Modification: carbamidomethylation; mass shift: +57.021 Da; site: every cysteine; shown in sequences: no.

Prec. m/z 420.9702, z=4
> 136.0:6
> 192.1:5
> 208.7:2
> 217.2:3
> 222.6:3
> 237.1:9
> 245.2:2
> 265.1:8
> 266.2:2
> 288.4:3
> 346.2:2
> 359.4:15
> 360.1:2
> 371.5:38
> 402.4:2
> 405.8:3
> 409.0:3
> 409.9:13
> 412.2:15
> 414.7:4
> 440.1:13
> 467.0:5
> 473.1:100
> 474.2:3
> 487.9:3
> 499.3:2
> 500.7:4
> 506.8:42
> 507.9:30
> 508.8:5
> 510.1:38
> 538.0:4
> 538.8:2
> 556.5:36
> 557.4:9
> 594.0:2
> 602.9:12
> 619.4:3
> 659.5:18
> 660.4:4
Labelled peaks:
237.1	a2
265.1	b2
288.4	y2
359.4	y8+++
440.1	y10+++
473.1	y11+++
487.9	y7++
506.8	y12+++
602.9	y9++
659.5	y10++
Suggested sequence: YTVLETHKEYELR (99%)
Molecular formula: C76H117N19O24; Monoisotopic mass: 1679.8519 Da; Mass error: -0.1 ppm; Backbone bonds with an ion: 7 of 12

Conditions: Species sampled: Magallana gigas. Sample conditions: material: gill mitochondria; extract: phosphoprotein-enriched mitochondrial proteins. Cleaved with trypsin. Fragment masses are of low resolution, good to about 0.5 m/z.